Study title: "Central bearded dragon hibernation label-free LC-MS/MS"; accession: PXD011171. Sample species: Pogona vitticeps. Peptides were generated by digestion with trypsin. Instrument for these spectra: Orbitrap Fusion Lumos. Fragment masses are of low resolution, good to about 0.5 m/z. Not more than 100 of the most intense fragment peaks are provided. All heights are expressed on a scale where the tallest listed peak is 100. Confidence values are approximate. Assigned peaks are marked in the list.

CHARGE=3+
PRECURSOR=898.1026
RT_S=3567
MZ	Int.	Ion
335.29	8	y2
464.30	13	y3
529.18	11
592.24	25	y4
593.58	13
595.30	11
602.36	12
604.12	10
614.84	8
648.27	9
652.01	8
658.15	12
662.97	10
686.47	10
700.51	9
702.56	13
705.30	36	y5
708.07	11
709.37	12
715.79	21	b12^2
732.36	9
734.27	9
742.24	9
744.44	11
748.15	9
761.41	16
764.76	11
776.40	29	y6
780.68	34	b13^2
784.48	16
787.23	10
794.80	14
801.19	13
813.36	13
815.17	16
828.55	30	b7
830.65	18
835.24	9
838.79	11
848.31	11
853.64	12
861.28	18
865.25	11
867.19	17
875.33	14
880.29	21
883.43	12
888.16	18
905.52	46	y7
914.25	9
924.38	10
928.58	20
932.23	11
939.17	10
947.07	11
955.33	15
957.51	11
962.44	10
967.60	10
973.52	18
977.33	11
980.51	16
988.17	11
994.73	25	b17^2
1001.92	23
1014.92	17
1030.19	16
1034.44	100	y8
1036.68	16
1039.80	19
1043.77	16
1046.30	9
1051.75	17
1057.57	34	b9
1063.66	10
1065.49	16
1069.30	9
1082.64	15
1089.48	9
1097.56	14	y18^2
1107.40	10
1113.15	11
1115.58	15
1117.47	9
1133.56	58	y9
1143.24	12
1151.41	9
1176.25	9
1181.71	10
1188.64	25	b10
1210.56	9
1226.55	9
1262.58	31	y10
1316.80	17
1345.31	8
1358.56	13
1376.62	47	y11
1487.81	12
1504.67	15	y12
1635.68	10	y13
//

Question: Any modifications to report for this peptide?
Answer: Yes. Modification list: carbamidomethylation on C21.

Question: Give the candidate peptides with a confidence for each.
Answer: KKLETDITQMQNEVEEAIQEC(+57.02)R
Confidence in the match: 99%
Could also be: nothing close

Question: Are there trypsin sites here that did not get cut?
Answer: Total missed: 2 (after K1 and K2).